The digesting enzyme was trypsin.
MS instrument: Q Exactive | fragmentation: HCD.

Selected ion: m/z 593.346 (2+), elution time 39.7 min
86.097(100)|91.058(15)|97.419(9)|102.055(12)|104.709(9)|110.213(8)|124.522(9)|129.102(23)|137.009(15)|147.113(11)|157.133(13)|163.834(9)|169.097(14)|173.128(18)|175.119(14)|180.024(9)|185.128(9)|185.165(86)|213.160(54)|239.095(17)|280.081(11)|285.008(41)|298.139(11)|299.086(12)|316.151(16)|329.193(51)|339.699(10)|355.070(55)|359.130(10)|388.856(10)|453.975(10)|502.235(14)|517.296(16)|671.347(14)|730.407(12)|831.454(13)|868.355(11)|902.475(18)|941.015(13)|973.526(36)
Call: VLAATNVQLEK - firm
Formula: C52H92N14O17; Theoretical neutral mass: 1184.6765 Da; Bond coverage: 5 of 10; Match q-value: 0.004; Precursor neutral mass: 1184.677 Da; Stretches of unproven order: V1-L2, N6-V7, Q8-E10
Annotation: 86.097 Imm-L/I, 102.055 Imm-E, 129.102 y1-H2O, 147.113 y1, 185.165 a2, 213.160 b2, 517.296 y4, 730.407 y6, 831.454 y7, 973.526 y9